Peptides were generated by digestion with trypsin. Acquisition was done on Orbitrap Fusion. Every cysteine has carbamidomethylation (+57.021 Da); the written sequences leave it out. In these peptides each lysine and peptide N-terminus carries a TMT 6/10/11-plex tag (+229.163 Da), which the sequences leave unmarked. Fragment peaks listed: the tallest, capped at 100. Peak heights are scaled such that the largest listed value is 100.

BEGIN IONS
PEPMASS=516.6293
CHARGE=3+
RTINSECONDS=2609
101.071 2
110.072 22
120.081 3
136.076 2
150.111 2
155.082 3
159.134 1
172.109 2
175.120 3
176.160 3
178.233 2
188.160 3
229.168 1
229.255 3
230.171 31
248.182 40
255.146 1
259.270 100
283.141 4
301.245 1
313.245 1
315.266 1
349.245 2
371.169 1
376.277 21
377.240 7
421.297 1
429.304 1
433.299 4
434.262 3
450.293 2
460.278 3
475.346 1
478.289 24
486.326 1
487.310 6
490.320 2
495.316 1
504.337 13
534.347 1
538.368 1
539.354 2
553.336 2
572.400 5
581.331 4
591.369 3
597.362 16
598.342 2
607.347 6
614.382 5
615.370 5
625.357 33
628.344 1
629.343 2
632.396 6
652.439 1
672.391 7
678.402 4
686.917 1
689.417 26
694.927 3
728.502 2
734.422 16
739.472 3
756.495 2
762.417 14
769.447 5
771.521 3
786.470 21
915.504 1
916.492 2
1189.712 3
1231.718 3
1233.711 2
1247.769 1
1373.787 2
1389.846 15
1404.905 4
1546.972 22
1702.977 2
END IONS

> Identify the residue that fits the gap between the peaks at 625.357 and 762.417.
Observed 137.060, residue mass 137.059, matched to histidine (H).

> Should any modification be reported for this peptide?
No reportable modification.

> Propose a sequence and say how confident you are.
FTFHPGQQK (very strong)

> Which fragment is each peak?
b3 at 625.357, cleaved tag at 230.171, y4 at 689.417, b2 at 478.289, imm H at 110.072, y5 at 786.470, y1 at 376.277, a3 at 597.362, a4 at 734.422, b4 at 762.417, y2 at 504.337, b1 at 377.240, y4-NH3 at 672.391, b3-H2O at 607.347, y3 at 632.396, y2-NH3 at 487.310, y5-NH3 at 769.447, y3-H2O at 614.382, y3-NH3 at 615.370, PGQ internal at 283.141, imm F at 120.081, PG internal at 155.082, b2-H2O at 460.278, a2 at 450.293, a1 at 349.245, b6 at 916.492, imm Q at 101.071, y2-H2O at 486.326
Probably co-isolated: RLGISLSGTGK/3 at m/z 516.33, with y2 at 433.299, y3 at 534.347, y4 at 591.369, y5 at 678.402, b5 at 756.495